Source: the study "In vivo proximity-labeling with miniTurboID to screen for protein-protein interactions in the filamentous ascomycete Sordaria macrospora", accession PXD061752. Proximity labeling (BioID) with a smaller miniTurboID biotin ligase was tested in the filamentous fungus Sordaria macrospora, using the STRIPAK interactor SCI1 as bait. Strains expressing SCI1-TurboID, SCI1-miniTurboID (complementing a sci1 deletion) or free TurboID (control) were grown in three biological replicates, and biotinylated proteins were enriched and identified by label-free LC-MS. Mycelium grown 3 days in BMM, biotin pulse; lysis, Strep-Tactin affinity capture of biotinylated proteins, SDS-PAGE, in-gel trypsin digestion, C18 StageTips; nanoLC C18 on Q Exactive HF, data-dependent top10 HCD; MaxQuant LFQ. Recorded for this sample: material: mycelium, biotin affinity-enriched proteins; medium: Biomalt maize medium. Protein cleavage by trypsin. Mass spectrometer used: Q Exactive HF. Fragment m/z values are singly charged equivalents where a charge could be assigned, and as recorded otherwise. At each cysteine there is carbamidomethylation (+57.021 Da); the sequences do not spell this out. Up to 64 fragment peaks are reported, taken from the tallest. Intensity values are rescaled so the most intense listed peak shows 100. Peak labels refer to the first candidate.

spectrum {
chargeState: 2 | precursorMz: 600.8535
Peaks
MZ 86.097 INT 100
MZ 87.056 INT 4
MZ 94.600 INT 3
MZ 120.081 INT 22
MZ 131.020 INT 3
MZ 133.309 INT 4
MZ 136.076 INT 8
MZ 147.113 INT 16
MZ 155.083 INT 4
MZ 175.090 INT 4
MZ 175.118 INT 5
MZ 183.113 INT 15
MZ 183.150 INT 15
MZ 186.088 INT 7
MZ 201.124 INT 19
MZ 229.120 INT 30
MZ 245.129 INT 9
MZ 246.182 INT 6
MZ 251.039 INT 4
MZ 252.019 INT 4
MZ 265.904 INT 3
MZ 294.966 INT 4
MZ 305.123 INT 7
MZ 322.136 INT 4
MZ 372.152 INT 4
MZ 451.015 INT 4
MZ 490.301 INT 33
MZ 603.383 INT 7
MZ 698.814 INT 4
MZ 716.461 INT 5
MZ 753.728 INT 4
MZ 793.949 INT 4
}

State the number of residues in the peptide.
11 residues long.

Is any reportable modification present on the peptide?
No, nothing to report.

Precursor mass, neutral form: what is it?
The expression (m/z − 1.00728) × 2 evaluates to 1199.692 Da.

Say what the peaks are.
147.11 is y1 +K | 246.18 is y2 +V | 490.30 is y4 +PF | 603.38 is y5 +L | 716.46 is y6 +I | 229.12 is b2 +LD | 201.12 is a2 | 186.09 is internal AN | 245.13 is internal PF | 372.15 is internal DANA | 86.10 is immonium L/I | 87.06 is immonium N | 120.08 is immonium F

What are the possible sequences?
LDANAILPFVK [firm]

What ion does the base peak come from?
Peak m/z 86.097 -> immonium L/I: the immonium ion of leucine or isoleucine.

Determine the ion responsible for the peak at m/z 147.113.
The signal at m/z 147.113 corresponds to y1, namely the last residue (K), charge 1+.

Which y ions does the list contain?
y1, y2, y4, y5 and y6.